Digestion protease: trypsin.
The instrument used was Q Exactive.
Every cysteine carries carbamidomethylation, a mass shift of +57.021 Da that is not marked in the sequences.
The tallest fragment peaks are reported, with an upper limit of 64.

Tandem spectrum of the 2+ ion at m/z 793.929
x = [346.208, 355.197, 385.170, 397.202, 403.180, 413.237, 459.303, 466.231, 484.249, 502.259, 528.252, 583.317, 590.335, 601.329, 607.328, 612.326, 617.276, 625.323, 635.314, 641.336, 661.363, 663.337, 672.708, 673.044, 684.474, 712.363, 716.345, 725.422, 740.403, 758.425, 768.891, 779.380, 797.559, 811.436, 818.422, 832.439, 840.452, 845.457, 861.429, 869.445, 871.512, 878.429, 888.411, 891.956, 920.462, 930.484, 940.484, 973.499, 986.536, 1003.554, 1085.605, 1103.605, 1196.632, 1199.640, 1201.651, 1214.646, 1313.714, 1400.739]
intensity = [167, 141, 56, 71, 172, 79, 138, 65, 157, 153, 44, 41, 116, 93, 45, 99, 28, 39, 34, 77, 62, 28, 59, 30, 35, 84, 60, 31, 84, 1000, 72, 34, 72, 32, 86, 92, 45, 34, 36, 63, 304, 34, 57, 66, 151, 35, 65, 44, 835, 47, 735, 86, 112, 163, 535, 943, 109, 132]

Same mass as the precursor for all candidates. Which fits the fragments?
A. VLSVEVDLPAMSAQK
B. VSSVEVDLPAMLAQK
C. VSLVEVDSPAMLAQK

Choose B, VSSVEVDLPAMLAQK.

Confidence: 0.99
Ion assignments: 758.425 -> y7, 1214.646 -> y11, 986.536 -> y9, 1085.605 -> y10, 871.512 -> y8, 403.180 -> SSVE internal, 346.208 -> y3, 484.249 -> b5-H2O, 502.259 -> b5, 355.197 -> b4-H2O, 1400.739 -> y13, 590.335 -> y5, 1196.632 -> y11-H2O, 1313.714 -> y12, 601.329 -> b6, 661.363 -> y6, 716.345 -> b7, 583.317 -> b6-H2O